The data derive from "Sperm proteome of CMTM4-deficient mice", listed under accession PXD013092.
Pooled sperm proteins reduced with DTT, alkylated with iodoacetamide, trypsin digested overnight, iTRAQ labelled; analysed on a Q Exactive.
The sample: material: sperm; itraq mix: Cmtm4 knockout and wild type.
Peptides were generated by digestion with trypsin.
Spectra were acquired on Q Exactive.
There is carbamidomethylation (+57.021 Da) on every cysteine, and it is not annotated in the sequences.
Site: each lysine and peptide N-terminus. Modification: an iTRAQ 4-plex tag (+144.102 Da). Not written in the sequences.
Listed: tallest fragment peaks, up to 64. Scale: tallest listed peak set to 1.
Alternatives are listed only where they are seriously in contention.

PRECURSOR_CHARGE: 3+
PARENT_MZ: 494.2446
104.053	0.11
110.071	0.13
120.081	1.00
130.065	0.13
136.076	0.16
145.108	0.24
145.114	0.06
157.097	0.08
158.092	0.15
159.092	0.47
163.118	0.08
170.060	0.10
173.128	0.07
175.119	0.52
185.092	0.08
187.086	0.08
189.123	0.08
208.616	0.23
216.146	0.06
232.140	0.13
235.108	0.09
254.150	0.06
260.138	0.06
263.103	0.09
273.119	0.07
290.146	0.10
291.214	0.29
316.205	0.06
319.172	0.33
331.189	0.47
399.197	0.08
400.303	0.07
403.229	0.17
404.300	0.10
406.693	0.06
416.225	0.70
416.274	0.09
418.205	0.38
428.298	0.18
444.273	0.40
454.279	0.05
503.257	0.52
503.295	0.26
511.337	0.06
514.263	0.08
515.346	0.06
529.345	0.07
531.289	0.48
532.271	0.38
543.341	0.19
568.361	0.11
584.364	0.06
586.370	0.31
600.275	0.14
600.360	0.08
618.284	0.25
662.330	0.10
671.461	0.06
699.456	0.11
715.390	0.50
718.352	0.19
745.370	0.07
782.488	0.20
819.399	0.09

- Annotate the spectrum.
  104.053 = imm(M), 145.108 = intact tag, 158.092 = y1-NH3, 159.092 = imm(W), 175.119 = y1, 232.140 = b1, 273.119 = y2-NH3, 290.146 = y2, 403.229 = y3, 418.205 = b3, 503.295 = a4, 514.263 = y4-H2O, 531.289 = b4, 532.271 = y4, 662.330 = b5, 718.352 = y5, 745.370 = b6-H2O, 819.399 = y6

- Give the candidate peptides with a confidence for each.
  1. SEGLMTWELDR: secure